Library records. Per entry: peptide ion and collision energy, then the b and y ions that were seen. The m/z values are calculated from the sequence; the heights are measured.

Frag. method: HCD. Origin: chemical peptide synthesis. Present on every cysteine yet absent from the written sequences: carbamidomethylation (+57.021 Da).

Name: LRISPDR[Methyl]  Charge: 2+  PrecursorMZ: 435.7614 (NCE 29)
189.1346[90] <y1+>
270.1924[16] <b2+>
379.2194[12] <y6++>
383.2765[3] <b3+>
401.2143[14] <y3+>
470.3085[13] <b4+>
488.2463[32] <y4+>
601.3304[68] <y5+>
682.3882[100] <b6+>

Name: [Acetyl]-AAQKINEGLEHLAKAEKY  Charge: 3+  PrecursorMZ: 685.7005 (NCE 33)
182.0812[16] <y1+>
185.0921[100] <b2+>
310.1761[58] <y2+>
313.1506[25] <b3+>
399.2112[6] <b7++>
427.7220[3] <b8++>
439.2187[10] <y3+>
441.2456[3] <b4+>
480.2691[32] <y8++>
510.2558[20] <y4+>
544.7904[7] <y9++>
554.3297[28] <b5+>
601.3324[13] <y10++>
617.3148[27] <b11++>
629.8431[12] <y11++>
638.3508[22] <y5+>
668.3726[10] <b6+>
673.8568[9] <b12++>
694.3644[5] <y12++>
709.3879[47] <y6+>
751.3859[23] <y13++>
773.4229[8] <b14++>
797.4152[5] <b7+>
807.9279[28] <y14++>
808.9414[13] <b15++>
822.4720[42] <y7+>
854.4366[13] <b8+>
871.9754[15] <y15++>
873.4626[14] <b16++>
937.5101[21] <b17++>
959.5309[17] <y8+>
967.5208[6] <b9+>
971.5233[3] <y17++>
1088.5735[8] <y9+>
1096.5634[11] <b10+>
1233.6222[4] <b11+>
1258.6790[4] <y11+>

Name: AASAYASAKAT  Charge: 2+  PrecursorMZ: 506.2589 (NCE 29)
120.0655[27] <y1+>
143.0815[11] <b2+>
191.1026[11] <y2+>
230.1135[100] <b3+>
301.1506[27] <b4+>
319.1976[24] <y3+>
390.2347[16] <y4+>
391.7058[4] <y8++>
446.7298[9] <b10++>
464.2140[11] <b5+>
477.2667[15] <y5+>
535.2511[3] <b6+>
548.3038[16] <y6+>
622.2831[4] <b7+>
711.3672[56] <y7+>
782.4043[48] <y8+>
821.4152[10] <b9+>
869.4363[6] <y9+>
892.4523[12] <b10+>

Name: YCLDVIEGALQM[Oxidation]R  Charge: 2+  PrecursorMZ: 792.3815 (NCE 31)
175.1190[11] <y1+>
324.1013[98] <b2+>
346.1814[21] <y6++>
437.1853[11] <b3+>
450.2129[16] <y3+>
552.2123[43] <b4+>
563.2970[20] <y4+>
634.3341[10] <y5+>
651.2807[24] <b5+>
691.3556[72] <y6+>
820.3982[94] <y7+>
933.4822[100] <y8+>
1032.5507[25] <y9+>
1147.5776[49] <y10+>
1260.6616[47] <y11+>